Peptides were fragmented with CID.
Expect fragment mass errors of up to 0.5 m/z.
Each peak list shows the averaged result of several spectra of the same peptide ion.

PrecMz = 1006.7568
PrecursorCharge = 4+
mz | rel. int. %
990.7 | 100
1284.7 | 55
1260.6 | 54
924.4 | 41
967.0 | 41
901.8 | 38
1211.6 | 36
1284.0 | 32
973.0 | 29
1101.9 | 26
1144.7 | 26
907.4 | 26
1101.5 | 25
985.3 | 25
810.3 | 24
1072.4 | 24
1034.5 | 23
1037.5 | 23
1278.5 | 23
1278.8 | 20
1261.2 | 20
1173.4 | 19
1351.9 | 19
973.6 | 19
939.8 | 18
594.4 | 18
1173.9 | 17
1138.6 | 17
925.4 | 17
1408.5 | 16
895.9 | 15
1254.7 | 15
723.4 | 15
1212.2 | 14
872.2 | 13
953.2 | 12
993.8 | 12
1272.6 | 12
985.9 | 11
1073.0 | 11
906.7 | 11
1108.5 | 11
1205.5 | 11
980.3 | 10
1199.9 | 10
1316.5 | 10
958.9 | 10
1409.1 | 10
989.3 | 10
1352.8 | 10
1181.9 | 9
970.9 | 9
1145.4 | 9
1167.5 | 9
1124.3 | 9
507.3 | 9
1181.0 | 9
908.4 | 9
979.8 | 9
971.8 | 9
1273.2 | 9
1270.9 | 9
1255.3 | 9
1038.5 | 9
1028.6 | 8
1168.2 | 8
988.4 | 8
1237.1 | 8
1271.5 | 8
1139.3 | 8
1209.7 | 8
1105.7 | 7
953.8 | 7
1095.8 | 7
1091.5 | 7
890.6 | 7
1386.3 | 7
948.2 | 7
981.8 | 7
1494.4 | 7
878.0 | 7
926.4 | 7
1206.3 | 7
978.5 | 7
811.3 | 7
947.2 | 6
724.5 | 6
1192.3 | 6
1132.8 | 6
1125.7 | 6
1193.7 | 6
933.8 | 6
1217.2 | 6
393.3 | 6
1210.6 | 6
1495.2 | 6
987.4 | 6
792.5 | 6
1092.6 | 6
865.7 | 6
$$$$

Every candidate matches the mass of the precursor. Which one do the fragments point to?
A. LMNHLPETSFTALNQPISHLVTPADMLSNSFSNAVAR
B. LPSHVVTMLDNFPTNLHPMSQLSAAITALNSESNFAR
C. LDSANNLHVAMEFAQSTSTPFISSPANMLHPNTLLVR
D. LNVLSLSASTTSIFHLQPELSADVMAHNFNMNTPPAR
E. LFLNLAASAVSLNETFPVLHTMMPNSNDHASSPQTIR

LPSHVVTMLDNFPTNLHPMSQLSAAITALNSESNFAR, choice B.

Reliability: 98%
Annotated peaks:
y3+: 393.3
y4+: 507.3
y5+: 594.4
y6+: 723.4
y6+ isotope: 724.5
y7-H2O+: 792.5
y7+: 810.3
y7+ isotope: 811.3
b16++: 890.6
b25+++: 901.8
y8-NH3+: 907.4
y8-NH3+ isotope: 908.4
y8+: 924.4
y8+ isotope: 925.4
b17++: 958.9
b9+: 978.5
y9+: 1037.5
y9+ isotope: 1038.5
b19++: 1073.0
y10-NH3+: 1091.5
y10-NH3+ isotope: 1092.6
b31+++: 1101.5
y10+: 1108.5
b21++: 1181.0
y11+: 1209.7
y11+ isotope: 1210.6
b34+++: 1211.6
b35+++: 1260.6
b36+++: 1284.0
b24++: 1316.5
b25++: 1351.9
b26++: 1408.5
y26++: 1409.1
b28++: 1494.4